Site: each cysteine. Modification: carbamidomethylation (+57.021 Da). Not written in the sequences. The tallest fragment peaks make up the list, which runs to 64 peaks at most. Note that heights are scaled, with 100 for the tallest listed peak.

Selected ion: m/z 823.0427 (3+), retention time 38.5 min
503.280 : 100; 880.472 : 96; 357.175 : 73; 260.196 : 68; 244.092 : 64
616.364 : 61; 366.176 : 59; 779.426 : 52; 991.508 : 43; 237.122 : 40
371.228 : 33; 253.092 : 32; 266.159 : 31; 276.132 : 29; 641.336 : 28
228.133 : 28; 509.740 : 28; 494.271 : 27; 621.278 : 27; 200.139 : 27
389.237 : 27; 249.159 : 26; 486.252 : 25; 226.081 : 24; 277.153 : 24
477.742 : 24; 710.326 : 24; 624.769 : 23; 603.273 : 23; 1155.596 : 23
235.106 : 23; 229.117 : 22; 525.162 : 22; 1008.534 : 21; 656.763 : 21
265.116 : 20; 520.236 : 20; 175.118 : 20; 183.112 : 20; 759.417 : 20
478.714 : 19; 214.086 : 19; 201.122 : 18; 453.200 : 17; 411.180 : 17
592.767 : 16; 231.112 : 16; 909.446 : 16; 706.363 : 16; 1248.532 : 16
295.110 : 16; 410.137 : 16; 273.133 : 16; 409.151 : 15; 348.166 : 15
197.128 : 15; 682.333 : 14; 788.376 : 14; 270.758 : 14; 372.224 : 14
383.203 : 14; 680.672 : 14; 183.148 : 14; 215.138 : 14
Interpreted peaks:
y2	260.20
y3	389.24
y4	503.28
y5	616.36
y6	779.43
y7	880.47
y8	1008.53
y9	1155.60
b2	229.12
b3	366.18
b4	494.27
b5	641.34
b6	788.38
b10^2+	656.76
y3-18	371.23
y4-17	486.25
y8-17	991.51
b3-18	348.17
b10-64	1248.53
a2	201.12
internal IN-28	200.14
internal NE-18	226.08
internal IN	228.13
internal TY-28	237.12
internal NE	244.09
internal YI-28	249.16
internal DH	253.09
internal TY	265.12
internal HK	266.16
internal FQ	276.13
internal YI	277.15
internal FM[Oxidation]	295.11
internal INE	357.18
internal FM[Oxidation]D	410.14
internal YINE	520.24
internal FM[Oxidation]DD	525.16
Sequences that fit:
- LDHKFM[Oxidation]FM[Oxidation]DDFQTYINELK, 99%
Formula: C112H163N25O34S2
Theoretical neutral mass: 2466.1236 Da
Error: -7.0 ppm
Matched intensity: 71%
Cleavages seen: 13 of 18
Taxon: Flavobacterium johnsoniae
Observed mass: 2466.106 Da

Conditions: organism=Flavobacterium johnsoniae UW101. Experimental condition: strain: UW101; material: soluble fraction; extract: SDS-PAGE gel bands, trypsin digest. Proteins were subjected to digestion with trypsin. Spectrometer: Orbitrap Fusion Lumos.